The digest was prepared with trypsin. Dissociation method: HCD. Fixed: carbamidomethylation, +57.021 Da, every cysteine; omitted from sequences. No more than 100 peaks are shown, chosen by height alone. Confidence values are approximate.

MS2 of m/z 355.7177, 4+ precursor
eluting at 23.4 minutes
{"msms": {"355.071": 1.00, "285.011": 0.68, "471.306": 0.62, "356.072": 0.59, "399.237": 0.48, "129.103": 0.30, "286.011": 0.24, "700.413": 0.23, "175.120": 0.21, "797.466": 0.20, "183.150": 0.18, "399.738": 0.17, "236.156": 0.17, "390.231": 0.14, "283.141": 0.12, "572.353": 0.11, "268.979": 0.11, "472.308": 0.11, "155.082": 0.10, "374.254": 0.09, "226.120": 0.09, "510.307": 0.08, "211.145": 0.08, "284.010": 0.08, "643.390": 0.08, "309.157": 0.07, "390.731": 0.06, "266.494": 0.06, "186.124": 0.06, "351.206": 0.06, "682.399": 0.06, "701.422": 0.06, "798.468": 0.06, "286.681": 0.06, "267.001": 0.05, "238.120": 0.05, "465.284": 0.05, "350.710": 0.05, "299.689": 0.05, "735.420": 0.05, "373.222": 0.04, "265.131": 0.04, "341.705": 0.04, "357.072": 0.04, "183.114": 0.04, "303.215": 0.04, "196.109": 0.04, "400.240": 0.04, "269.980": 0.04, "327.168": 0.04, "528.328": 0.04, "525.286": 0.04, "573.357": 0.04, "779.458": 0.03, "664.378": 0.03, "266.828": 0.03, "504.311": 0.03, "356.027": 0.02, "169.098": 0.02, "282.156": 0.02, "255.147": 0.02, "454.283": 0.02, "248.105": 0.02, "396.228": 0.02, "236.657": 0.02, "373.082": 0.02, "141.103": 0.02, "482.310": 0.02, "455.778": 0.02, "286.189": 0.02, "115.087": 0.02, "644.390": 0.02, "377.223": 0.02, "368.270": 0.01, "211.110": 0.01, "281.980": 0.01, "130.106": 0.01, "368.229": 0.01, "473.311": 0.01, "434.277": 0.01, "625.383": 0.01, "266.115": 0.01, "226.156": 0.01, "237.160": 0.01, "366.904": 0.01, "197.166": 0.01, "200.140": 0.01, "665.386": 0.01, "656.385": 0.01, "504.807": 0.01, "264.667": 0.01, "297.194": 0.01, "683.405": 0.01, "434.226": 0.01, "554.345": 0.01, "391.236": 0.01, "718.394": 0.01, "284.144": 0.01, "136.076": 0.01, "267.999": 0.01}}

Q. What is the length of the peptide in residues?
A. A total of 14 residues.

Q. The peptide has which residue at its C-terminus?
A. Arginine, i.e. R.

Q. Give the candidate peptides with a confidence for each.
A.
1) INGKPLPGATPAKR, 99%

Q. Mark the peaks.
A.
y4	471.306
y8++	399.237
y7	700.413
y1	175.120
y8	797.466
internal-PL-CO	183.150
y8++ isotope	399.738
y4++	236.156
y8-H2O++	390.231
y5	572.353
y4 isotope	472.308
internal-PG	155.082
y3	374.254
internal-PGA	226.120
b5	510.307
internal-PL	211.145
y6	643.390
y8-H2O++ isotope	390.731
y8+++	266.494
internal-GK	186.124
y7-H2O	682.399
y7 isotope	701.422
y8 isotope	798.468
y5++	286.681
y7++	350.710
y7-H2O++	341.705
y2	303.215
y8++ 2nd isotope	400.240
internal-PGAT	327.168
y5 isotope	573.357
y8-H2O	779.458
y8+++ isotope	266.828
y10++	504.311
internal-PA	169.098
y4-NH3	454.283
b4-NH3	396.228
y4++ isotope	236.657
internal-PA-CO	141.103
a5	482.310
y9++	455.778
y2-NH3	286.189
y6 isotope	644.390
b2-NH3	211.110
y4 2nd isotope	473.311
y6-H2O	625.383
internal-KP	226.156
a2	200.140
internal-PAK	297.194
y7-H2O isotope	683.405
y5-H2O	554.345
y8-H2O++ 2nd isotope	391.236